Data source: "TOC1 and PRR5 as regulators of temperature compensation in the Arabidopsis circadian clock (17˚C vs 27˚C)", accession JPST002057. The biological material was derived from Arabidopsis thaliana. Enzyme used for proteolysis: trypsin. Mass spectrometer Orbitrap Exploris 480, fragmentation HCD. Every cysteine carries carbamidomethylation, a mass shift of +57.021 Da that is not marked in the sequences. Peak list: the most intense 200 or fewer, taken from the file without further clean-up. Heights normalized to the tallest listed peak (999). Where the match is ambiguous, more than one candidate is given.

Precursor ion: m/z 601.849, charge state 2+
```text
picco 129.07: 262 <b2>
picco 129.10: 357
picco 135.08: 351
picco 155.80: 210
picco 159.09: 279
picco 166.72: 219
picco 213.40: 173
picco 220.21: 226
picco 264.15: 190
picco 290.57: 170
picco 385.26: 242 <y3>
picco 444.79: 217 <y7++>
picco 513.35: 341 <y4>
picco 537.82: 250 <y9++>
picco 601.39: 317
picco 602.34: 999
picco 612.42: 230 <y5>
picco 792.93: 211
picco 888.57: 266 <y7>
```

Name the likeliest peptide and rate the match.
  GAADYLVKPLR (very strong, 99%)

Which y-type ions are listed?
y3, y4, y5, y7 and y9.